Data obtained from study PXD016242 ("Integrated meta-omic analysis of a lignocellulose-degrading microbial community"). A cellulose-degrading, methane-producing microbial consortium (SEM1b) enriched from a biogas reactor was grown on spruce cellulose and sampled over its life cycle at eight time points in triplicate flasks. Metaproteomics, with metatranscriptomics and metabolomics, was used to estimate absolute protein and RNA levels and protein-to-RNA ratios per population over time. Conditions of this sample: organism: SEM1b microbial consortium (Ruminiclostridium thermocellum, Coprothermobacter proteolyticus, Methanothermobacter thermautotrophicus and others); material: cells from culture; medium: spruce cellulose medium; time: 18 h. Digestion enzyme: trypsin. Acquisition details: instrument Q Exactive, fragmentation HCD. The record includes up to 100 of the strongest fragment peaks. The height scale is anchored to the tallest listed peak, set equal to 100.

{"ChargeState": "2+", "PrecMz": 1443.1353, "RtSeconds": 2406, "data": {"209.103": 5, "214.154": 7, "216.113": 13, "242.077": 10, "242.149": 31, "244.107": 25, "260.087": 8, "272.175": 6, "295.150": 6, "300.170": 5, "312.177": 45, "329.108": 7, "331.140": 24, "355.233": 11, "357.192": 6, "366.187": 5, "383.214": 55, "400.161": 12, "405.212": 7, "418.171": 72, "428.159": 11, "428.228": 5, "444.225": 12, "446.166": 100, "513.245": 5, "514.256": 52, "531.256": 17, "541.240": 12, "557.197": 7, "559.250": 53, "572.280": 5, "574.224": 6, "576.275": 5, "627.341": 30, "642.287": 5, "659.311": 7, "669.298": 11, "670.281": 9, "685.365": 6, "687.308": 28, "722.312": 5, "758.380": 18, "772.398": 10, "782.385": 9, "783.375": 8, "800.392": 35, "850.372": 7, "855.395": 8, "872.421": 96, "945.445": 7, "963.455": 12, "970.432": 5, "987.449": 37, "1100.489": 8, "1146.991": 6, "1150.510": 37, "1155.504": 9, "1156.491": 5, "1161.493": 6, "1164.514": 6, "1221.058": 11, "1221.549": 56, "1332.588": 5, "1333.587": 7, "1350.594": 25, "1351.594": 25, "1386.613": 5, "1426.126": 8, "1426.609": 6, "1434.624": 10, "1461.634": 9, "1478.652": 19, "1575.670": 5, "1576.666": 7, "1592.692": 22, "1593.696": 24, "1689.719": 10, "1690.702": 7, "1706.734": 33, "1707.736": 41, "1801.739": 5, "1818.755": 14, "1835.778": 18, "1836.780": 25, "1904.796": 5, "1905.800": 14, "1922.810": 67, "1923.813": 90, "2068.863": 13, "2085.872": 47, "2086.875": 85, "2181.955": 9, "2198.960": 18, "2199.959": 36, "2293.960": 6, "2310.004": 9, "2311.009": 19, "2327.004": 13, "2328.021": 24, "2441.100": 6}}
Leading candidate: DSGWIQLYSENNQEAYDNMLMAHR
ID confidence: 99%
PTMs: none
Molecular formula: C123H181N35O42S2
Bonds covered: 20 of 23
Protein match: Pyruvate flavodoxin/ferredoxin oxidoreductase domain protein (Cthe_2392, A3DI15)
Protein positions: 129-152
Organism: Acetivibrio thermocellus
Precursor neutral mass: 2884.256 Da
Residues whose order the peaks leave open: D1-G3, H23-R24
Annotation:
y2: 312.177
y3: 383.214
y4: 514.256
y5: 627.341
y6: 758.380
y7: 872.421
y8: 987.449
y9: 1150.510
y10: 1221.549
y11: 1350.594
y12: 1478.652
y13: 1592.692
y14: 1706.734
y15: 1835.778
y16: 1922.810
y17: 2085.872
y18: 2198.960
y19: 2327.004
b3: 260.087
b4: 446.166
b5: 559.250
b6: 687.308
b7: 800.392
b8: 963.455
y2-NH3: 295.150
y3-NH3: 366.187
y7-NH3: 855.395
y11-H2O: 1332.588
y12-NH3: 1461.634
y13-NH3: 1575.670
y14-NH3: 1689.719
y15-NH3: 1818.755
y16-H2O: 1904.796
y17-NH3: 2068.863
y19-NH3: 2310.004
y19-NH3^2: 1155.504
b3-H2O: 242.077
b4-H2O: 428.159
b5-H2O: 541.240
b6-H2O: 669.298
b6-NH3: 670.281
b7-H2O: 782.385
b8-H2O: 945.445
a4: 418.171
a5: 531.256
a6: 659.311
a7: 772.398
prec-NH3^2: 1434.624
int AH: 209.103
int IQ-CO: 214.154
int GW-CO: 216.113
int IQ: 242.149
int GW: 244.107
int WI-CO: 272.175
int WI: 300.170
int SGW: 331.140
int IQL: 355.233
int GWI: 357.192
int QLY: 405.212
int WIQ: 428.228
int SGWI: 444.225
y11-H2O+i: 1333.587
y11+i: 1351.594
y13-NH3+i: 1576.666
y13+i: 1593.696
y14+i: 1707.736
y15+i: 1836.780
y16+i: 1923.813
y17+i: 2086.875
y18+i: 2199.959
y19-NH3+i: 2311.009
y19+i: 2328.021